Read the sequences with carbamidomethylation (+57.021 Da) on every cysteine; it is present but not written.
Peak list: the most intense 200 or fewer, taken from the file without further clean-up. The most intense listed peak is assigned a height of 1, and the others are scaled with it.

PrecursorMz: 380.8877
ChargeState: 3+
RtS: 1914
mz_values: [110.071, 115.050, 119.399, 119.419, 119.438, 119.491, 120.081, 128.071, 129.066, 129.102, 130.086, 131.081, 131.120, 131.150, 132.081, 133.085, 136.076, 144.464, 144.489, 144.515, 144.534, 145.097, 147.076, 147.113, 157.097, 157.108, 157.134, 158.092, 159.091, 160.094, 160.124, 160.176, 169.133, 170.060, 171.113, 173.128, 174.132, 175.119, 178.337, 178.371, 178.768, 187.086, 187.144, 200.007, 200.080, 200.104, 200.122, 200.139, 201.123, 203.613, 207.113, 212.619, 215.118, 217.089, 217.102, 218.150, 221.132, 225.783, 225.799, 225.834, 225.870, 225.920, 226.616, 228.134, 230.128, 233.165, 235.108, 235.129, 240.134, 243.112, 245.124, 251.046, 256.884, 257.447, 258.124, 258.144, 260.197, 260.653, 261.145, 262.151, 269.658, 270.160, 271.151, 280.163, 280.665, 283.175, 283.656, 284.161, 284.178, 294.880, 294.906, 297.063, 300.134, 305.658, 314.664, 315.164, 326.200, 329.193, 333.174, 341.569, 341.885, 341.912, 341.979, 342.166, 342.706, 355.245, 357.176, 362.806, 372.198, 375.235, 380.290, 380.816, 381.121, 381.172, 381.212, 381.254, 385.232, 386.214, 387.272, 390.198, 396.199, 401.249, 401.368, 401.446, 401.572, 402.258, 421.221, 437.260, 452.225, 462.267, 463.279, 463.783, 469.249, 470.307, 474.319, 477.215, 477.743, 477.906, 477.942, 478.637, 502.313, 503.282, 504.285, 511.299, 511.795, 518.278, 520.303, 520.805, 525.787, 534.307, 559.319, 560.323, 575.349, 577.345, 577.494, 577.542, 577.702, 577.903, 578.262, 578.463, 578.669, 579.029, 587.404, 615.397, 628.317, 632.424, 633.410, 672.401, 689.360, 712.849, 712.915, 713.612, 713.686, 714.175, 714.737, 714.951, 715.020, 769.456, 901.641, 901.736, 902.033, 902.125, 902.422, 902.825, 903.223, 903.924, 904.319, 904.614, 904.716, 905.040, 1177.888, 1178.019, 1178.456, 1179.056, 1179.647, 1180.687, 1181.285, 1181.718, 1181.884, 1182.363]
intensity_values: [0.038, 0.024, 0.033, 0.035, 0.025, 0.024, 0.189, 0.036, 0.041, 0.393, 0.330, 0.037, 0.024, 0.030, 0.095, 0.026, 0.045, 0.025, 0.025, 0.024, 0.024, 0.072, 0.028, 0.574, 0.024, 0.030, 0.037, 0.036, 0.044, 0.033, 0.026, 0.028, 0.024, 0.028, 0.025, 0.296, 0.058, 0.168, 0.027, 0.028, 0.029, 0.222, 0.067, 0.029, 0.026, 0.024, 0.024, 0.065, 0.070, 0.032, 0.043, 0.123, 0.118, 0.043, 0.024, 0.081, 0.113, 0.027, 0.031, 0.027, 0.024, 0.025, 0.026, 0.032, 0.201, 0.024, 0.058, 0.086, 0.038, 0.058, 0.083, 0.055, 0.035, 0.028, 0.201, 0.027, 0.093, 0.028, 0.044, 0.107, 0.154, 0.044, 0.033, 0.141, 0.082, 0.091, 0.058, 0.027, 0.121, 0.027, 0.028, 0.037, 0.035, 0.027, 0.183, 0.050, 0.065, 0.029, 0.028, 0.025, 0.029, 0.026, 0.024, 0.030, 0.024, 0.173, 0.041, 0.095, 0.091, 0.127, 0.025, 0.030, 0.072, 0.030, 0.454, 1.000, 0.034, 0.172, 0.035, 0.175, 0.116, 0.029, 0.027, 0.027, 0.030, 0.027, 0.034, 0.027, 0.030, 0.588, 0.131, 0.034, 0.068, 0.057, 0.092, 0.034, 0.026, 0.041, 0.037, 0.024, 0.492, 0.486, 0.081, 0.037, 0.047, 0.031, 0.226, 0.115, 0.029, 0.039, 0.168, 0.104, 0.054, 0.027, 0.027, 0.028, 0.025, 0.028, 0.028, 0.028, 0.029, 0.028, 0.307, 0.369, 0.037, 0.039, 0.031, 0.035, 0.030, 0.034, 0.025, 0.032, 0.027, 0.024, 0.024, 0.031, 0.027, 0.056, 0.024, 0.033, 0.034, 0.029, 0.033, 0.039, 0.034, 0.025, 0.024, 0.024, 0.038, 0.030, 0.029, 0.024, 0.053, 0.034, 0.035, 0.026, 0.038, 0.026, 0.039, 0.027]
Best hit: TNRPPLSISR
ID confidence: 99%
Mods: none
Molecular formula: C48H85N17O15
Calculated mass: 1139.6411 Da
Error: +0.1 ppm
Share of listed intensity explained: 15%
Bond coverage: 9 of 9
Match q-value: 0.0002
Order taken from the database: none
Peak assignments:
| m/z | ion |
|---|---|
| 157.108 | y1-H2O |
| 158.092 | y1-NH3 |
| 175.119 | y1 |
| 226.616 | b4-NH3^2+ |
| 235.129 | b4^2+ |
| 245.124 | y2-NH3 |
| 262.151 | y2 |
| 283.656 | b5^2+ |
| 372.198 | b3 |
| 375.235 | y3 |
| 385.232 | y7^2+ |
| 452.225 | b4-NH3 |
| 462.267 | y4 |
| 463.279 | y8^2+ |
| 463.783 | y8^2+ 13C |
| 469.249 | b4 |
| 511.299 | y9-H2O^2+ |
| 511.795 | y9-NH3^2+ |
| 520.303 | y9^2+ |
| 520.805 | y9^2+ 13C |
| 575.349 | y5 |
| 672.401 | y6 |
| 769.456 | y7 |
Likely also present: AWLGGEK (2+, m/z 380.70): y1 147.113, b2 258.124, y3 333.174, y4 390.198, y5 503.282, y6 689.360

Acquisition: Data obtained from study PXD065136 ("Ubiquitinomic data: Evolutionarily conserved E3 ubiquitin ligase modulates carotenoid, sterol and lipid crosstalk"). Origin (species): Phaffia rhodozyma. Digested with trypsin. Fragmentation was carried out by HCD, with Q Exactive HF-X as the instrument.